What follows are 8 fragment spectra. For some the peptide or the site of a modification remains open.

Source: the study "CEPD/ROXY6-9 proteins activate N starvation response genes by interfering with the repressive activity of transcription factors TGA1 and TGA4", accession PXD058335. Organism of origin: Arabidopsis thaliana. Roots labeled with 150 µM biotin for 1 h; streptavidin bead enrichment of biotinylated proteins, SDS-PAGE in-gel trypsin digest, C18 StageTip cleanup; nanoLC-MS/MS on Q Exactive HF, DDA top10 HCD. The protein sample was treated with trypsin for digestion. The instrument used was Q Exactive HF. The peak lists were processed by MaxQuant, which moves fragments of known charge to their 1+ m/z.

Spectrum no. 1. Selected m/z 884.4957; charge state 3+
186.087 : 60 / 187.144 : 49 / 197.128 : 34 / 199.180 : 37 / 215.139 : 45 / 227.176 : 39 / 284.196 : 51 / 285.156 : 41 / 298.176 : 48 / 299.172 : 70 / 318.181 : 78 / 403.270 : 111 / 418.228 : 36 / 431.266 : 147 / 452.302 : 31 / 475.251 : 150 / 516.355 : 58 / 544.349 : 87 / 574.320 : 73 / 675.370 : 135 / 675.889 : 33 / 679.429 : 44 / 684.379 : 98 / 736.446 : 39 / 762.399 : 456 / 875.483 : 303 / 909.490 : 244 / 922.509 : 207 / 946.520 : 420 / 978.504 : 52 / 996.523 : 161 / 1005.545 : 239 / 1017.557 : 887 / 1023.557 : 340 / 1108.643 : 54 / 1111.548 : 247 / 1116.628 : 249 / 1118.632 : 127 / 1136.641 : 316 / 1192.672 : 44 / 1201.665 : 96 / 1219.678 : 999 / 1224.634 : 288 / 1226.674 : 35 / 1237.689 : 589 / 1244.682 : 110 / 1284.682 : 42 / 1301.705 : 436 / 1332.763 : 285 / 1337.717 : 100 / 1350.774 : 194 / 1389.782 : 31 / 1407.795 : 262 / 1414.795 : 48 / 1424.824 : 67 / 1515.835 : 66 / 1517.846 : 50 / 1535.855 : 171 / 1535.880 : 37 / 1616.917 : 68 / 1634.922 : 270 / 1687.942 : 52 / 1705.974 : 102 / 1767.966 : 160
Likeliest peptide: RPVVNLGGETLTIGQVAAISTVGGS[Formyl]VK (confidence 0.85)
Modifications: formylation on S25 | Elemental formula: C115H199N33O38 | Precursor mass error: -0.0 ppm | Explained intensity: 79% | Measured neutral mass: 2650.465 Da | Stretches of unproven order: R1-V4, N5-L6, G8-E9, G24-K27
Annotation: 186.087 internal GQ, 187.144 internal TL-CO, 197.128 internal PV, 215.139 internal TL, 285.156 internal NLG, 299.172 internal IGQ, 418.228 y4, 452.302 b4, 475.251 y5, 574.320 y6, 675.370 y7, 675.889 b13 2+, 679.429 b6, 736.446 b7, 762.399 y8, 875.483 y9, 922.509 b9, 946.520 y10, 1005.545 b10-H2O, 1017.557 y11, 1023.557 b10, 1108.643 a11, 1116.628 y12, 1118.632 b11-H2O, 1136.641 b11, 1219.678 b12-H2O, 1226.674 y13-H2O, 1237.689 b12, 1244.682 y13, 1284.682 y14-NH3, 1301.705 y14, 1332.763 b13-H2O, 1350.774 b13, 1389.782 b14-H2O, 1407.795 b14, 1414.795 y15, 1515.835 y16, 1517.846 b15-H2O, 1535.855 b15, 1616.917 b16-H2O, 1634.922 b16, 1687.942 b17-H2O, 1705.974 b17

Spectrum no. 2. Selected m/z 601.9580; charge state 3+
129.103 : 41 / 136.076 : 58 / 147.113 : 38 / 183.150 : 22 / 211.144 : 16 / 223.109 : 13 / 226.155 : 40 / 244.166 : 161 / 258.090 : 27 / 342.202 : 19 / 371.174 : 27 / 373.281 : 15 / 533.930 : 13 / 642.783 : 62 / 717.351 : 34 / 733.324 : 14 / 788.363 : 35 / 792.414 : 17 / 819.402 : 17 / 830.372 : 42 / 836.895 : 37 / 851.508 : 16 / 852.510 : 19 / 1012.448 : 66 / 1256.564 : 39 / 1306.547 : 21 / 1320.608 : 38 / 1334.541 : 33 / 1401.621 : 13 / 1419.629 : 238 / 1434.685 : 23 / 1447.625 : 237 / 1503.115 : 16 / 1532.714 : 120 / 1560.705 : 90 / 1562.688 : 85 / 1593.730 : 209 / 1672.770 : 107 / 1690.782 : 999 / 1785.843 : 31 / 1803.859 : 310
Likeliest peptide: LPC[Carbamidomethyl]IYLVDSGGAYLPK + a calcium ion in place of two protons (+37.947 Da) (site open) (confidence 0.90)
Measured neutral mass: 1802.852 Da
Annotation: 129.103 y1-H2O, 136.076 Y immonium, 147.113 y1, 183.150 a2, 211.144 b2, 226.155 y2-H2O, 244.166 y2, 258.090 internal PC[Carbamidomethyl], 371.174 b3, 717.351 y13 2+, 788.363 y14-H2O 2+, 836.895 y15-H2O 2+, 1012.448 b8, 1320.608 y12, 1419.629 a13, 1447.625 b13, 1532.714 a14, 1560.705 b14, 1593.730 y14, 1672.770 y15-H2O, 1690.782 y15, 1803.859 parent

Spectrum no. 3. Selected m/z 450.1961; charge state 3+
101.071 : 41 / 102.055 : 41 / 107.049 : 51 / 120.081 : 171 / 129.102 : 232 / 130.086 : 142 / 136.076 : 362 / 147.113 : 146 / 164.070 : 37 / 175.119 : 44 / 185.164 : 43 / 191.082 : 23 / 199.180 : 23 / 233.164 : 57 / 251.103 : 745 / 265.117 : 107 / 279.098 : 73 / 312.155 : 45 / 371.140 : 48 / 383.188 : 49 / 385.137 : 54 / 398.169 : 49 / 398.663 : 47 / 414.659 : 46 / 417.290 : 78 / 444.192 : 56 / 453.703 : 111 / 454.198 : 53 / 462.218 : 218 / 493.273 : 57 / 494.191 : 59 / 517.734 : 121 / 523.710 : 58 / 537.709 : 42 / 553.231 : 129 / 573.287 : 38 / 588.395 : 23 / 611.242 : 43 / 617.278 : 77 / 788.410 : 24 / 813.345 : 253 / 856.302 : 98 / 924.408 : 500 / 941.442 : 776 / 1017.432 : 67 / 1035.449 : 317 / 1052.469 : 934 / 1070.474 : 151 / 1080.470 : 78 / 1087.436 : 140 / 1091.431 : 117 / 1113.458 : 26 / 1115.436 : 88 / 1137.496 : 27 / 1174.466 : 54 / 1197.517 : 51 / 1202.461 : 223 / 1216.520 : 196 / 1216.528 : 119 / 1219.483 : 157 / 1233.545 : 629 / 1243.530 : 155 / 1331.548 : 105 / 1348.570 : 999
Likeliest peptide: DYEPAIEAFQK with a calcium ion in place of two protons (+37.947 Da) (unlocalised) (confidence 0.85)
Measured neutral mass: 1347.566 Da
Annotation: 101.071 Q immonium, 102.055 E immonium, 120.081 F immonium, 129.102 y1-H2O, 130.086 y1-NH3, 136.076 Y immonium, 147.113 y1, 251.103 a2, 279.098 b2, 444.192 parent-H2O 3+, 462.218 y8-H2O 2+, 493.273 y4, 617.278 y10 2+, 856.302 b7, 924.408 y8-NH3, 941.442 y8, 1052.469 y9-H2O, 1070.474 y9, 1174.466 a10, 1202.461 b10, 1216.520 y10-NH3, 1233.545 y10, 1348.570 parent

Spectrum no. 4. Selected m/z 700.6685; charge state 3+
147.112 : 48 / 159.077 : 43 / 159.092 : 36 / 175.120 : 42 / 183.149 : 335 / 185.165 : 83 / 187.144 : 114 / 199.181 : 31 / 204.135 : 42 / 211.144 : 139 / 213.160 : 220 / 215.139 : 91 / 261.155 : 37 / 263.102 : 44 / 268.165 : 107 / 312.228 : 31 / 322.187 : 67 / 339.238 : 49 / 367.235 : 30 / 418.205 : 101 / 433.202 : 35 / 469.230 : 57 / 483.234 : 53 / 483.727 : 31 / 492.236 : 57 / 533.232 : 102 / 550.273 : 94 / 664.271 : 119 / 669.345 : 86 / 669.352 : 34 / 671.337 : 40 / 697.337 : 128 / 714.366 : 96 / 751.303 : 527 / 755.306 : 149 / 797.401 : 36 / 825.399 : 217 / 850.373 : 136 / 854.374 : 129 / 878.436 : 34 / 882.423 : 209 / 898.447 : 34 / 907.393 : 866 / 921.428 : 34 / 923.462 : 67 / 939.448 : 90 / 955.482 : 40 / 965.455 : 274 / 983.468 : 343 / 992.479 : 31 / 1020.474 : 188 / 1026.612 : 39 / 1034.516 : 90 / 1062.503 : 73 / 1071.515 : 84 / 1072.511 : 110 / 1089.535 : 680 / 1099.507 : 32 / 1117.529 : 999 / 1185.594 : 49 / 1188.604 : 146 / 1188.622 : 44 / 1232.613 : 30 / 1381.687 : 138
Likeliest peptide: AIHGGNFQGTPIGVSMDNT[Formyl]R (confidence 0.85)
Modifications: formylation on T19 | Elemental formula: C88H138N28O30S | Precursor mass error: -0.8 ppm | Explained intensity: 64% | Measured neutral mass: 2098.984 Da | Stretches of unproven order: A1-H3, G4-N6, N18-T19
Annotation: 159.077 internal GT, 175.120 y1, 183.149 internal PI-CO, 211.144 internal PI, 268.165 internal PIG, 322.187 b3, 367.235 internal PIGV, 418.205 y3, 433.202 b9-NH3 2+, 483.234 b10-H2O 2+, 483.727 b10-NH3 2+, 492.236 b10 2+, 533.232 y4, 550.273 b6, 664.271 y5, 669.345 a7, 697.337 b7, 751.303 y6, 797.401 a8, 825.399 b8, 850.373 y7, 882.423 b9, 907.393 y8, 965.455 b10-H2O, 983.468 b10, 1020.474 y9, 1062.503 b11-H2O, 1099.507 y10-H2O, 1117.529 y10, 1232.613 b13-H2O

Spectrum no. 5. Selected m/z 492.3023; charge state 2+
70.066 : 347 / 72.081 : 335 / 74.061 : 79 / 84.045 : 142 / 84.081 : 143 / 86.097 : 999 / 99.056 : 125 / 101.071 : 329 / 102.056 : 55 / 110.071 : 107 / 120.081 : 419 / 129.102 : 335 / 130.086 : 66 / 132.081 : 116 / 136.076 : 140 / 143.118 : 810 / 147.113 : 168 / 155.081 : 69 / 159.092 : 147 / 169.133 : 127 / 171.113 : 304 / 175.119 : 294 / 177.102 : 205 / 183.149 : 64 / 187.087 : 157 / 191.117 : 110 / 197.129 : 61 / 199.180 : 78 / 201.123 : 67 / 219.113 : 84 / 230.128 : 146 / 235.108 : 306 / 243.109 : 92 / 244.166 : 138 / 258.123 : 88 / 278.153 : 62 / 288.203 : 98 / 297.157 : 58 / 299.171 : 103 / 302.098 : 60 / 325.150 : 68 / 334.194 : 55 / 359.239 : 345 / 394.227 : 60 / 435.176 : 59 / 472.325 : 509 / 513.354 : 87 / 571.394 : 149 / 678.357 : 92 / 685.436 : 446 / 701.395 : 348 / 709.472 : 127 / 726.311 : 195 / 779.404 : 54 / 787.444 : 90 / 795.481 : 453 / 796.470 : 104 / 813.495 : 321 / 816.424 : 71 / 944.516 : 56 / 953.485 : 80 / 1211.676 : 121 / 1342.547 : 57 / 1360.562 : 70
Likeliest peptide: GIQNVLALR (confidence 0.99)
Modifications: none | Elemental formula: C43H78N14O12 | Precursor mass error: -2.4 ppm | Explained intensity: 46% | Measured neutral mass: 982.590 Da | Stretches of unproven order: G1-I2
Annotation: 72.081 V immonium, 84.045 Q-NH3 immonium, 86.097 L/I immonium, 101.071 Q immonium, 143.118 a2, 171.113 b2, 175.119 y1, 243.109 internal QN, 288.203 y2, 299.171 b3, 359.239 y3, 472.325 y4, 571.394 y5, 685.436 y6, 796.470 y7-NH3, 813.495 y7

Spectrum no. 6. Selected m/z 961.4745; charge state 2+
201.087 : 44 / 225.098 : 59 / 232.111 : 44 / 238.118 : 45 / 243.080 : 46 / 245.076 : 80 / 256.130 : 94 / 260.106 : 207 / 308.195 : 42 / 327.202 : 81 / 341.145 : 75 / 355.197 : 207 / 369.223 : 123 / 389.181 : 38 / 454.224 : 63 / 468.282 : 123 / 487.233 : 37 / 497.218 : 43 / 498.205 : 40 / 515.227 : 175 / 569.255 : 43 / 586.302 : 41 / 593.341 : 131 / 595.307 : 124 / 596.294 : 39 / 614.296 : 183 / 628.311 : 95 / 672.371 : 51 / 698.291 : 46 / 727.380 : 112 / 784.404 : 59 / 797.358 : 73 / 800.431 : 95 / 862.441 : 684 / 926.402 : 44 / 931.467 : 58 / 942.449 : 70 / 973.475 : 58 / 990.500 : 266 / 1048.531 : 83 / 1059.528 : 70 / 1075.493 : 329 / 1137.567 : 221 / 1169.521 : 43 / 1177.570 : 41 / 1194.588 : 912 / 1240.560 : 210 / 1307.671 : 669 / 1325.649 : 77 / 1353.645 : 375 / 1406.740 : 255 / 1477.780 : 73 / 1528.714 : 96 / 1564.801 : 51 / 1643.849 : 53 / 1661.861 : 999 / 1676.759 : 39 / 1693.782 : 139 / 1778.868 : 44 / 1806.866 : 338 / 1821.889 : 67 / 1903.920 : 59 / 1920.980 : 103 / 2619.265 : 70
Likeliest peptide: SHC[Carbamidomethyl]IAEVEKDAIPENLP (confidence 0.99)
Modifications: carbamidomethylation on C3 | Elemental formula: C82H132N22O29S | Precursor mass error: +4.8 ppm | Explained intensity: 17% | Source protein: Albumin (ALB, P02769) | Location: 310-326 | Measured neutral mass: 1920.934 Da | Stretches of unproven order: S1-H2, C3-E6, K9-D10, P13-N15
Annotation: 225.098 b2, 454.224 y4-H2O, 698.291 b6, 797.358 b7, 926.402 b8, 1169.521 b10, 1240.560 b11, 1325.649 a12, 1353.645 b12, 1676.759 b15-NH3, 1693.782 b15, 1778.868 a16, 1806.866 b16

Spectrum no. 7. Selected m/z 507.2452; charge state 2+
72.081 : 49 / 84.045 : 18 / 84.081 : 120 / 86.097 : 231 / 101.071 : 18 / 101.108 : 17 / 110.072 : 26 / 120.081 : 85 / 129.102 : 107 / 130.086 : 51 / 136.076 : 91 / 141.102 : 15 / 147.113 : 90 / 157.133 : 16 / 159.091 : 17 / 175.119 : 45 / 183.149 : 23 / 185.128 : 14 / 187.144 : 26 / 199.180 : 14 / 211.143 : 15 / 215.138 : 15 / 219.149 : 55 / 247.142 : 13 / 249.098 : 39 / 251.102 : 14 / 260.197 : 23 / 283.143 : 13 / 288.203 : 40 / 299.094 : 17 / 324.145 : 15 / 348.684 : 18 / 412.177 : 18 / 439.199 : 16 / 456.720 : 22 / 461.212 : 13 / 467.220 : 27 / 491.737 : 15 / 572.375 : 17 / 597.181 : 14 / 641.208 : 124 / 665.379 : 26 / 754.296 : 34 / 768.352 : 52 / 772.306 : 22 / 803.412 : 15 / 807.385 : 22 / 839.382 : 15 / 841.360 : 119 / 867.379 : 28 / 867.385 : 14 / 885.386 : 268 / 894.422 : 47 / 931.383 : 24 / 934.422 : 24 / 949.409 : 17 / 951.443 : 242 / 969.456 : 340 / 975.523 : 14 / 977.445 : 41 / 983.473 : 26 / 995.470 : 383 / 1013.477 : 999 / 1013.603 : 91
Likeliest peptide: TSEAVDILK with a calcium ion in place of two protons (+37.947 Da); the site is not settled (confidence 0.60)
Measured neutral mass: 1012.476 Da
Annotation: 72.081 V immonium, 84.045 E-H2O immonium, 84.081 K-NH3 immonium, 86.097 L/I immonium, 101.108 K immonium, 129.102 y1-H2O, 130.086 y1-NH3, 147.113 y1, 260.197 y2, 348.684 y6 2+, 456.720 y8 2+, 641.208 b6, 754.296 b7, 807.385 y7-H2O, 839.382 a8, 867.379 b8, 894.422 y8-H2O, 1013.477 parent

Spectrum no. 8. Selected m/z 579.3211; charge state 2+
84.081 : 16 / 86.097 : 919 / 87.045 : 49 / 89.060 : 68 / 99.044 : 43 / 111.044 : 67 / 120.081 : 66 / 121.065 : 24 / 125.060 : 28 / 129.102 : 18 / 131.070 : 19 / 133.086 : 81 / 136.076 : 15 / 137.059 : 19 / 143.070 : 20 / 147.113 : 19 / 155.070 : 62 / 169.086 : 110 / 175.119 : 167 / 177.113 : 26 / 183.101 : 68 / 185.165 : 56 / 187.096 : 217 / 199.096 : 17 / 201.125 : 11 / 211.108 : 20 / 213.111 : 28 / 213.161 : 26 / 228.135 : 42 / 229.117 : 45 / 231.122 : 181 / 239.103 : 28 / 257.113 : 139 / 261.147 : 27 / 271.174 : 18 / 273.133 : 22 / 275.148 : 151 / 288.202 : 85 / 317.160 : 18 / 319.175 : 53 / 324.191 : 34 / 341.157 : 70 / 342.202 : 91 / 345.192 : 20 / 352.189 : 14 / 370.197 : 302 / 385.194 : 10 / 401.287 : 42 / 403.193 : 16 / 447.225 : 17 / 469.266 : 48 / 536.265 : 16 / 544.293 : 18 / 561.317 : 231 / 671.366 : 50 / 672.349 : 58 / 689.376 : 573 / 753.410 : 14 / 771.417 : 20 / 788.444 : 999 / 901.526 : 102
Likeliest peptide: [Formyl]-DLIVQC[Carbamidomethyl]LLR (confidence 0.85)
Modifications: formylation on the N-terminus and carbamidomethylation on C6 | Elemental formula: C50H88N14O15S | Precursor mass error: +0.2 ppm | Explained intensity: 69% | Measured neutral mass: 1156.628 Da | Stretches of unproven order: D1-L2
Annotation: 86.097 L/I immonium, 175.119 y1, 185.165 internal IV-CO, 213.161 internal IV, 228.135 internal VQ, 229.117 a2, 239.103 b2-H2O, 257.113 b2, 271.174 y2-NH3, 288.202 y2, 342.202 a3, 345.192 y5 2+, 352.189 b3-H2O, 370.197 b3, 401.287 y3, 469.266 b4, 544.293 y4-NH3, 561.317 y4, 672.349 y5-NH3, 689.376 y5, 771.417 y6-NH3, 788.444 y6, 901.526 y7